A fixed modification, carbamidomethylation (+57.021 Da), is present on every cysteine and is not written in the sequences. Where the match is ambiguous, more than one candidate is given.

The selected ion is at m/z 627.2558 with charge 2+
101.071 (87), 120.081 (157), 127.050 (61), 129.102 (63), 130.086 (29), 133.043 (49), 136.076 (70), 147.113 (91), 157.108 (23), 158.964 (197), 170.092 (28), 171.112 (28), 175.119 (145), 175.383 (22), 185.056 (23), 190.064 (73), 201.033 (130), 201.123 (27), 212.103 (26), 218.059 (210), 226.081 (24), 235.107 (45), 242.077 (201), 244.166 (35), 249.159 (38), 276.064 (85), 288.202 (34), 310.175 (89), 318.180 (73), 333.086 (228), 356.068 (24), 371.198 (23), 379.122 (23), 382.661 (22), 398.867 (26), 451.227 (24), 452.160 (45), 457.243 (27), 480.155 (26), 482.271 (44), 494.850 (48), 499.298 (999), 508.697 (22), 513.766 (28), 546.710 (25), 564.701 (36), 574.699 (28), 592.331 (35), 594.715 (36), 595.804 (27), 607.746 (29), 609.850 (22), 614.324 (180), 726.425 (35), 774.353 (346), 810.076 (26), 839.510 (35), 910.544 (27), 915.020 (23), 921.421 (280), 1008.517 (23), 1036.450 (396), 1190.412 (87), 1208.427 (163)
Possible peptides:
#1 GCDFCDPNLR (prob. 0.99)
Modified residues: only the fixed ones
Elemental formula: C50H76N16O18S2
Calculated mass: 1252.4965 Da
Error: +0.4 ppm
Matched intensity: 59%
Cleavages seen: 7 of 9
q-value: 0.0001
Source protein: Putative radical SAM domain protein (NCAV_0861, A0A2K5AQV2)
Protein positions: 230-239
Taxon: Candidatus Nitrosocaldus
Residues whose order the peaks leave open: G1-C2, P7-N8
Explained peaks:
101.071 87 ?
120.081 157 immonium F
127.050 61 ?
129.102 63 ?
130.086 29 ?
133.043 49 immonium C(cam)
136.076 70 ?
147.113 91 ?
157.108 23 y1-H2O
158.964 197 ?
170.092 28 ?
171.112 28 ?
175.119 145 y1
175.383 22 ?
185.056 23 ?
190.064 73 a2
201.033 130 ?
201.123 27 ?
212.103 26 int(PN)
218.059 210 b2
226.081 24 ?
235.107 45 ?
242.077 201 ?
244.166 35 ?
249.159 38 ?
276.064 85 int(CD)
288.202 34 y2
310.175 89 ?
318.180 73 ?
333.086 228 b3
356.068 24 ?
371.198 23 ?
379.122 23 ?
382.661 22 ?
398.867 26 ?
451.227 24 ?
452.160 45 a4
457.243 27 ?
480.155 26 b4
482.271 44 y4-NH3
494.850 48 ?
499.298 999 y4
508.697 22 ?
513.766 28 ?
546.710 25 ?
564.701 36 ?
574.699 28 ?
592.331 35 ?
594.715 36 ?
595.804 27 ?
607.746 29 ?
609.850 22 ?
614.324 180 y5
726.425 35 ?
774.353 346 y6
810.076 26 ?
839.510 35 ?
910.544 27 ?
915.020 23 ?
921.421 280 y7
1008.517 23 ?
1036.450 396 y8
1190.412 87 ?
1208.427 163 ?

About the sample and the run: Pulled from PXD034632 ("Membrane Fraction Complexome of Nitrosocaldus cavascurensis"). The sample comes from Candidatus Nitrosocaldus cavascurensis. The sample: material: cell membrane fraction; medium: freshwater medium with 1 mM ammonium chloride and 1 mM pyruvate; setting: bioreactor batch culture at 68 °C, pH 7.0; extract: n-dodecyl-beta-D-maltoside solubilized membrane proteins, blue-native PAGE gel bands. Digestion protease: trypsin. Instrument = Q Exactive HF. Fragment m/z values are singly charged equivalents where a charge could be assigned, and as recorded otherwise.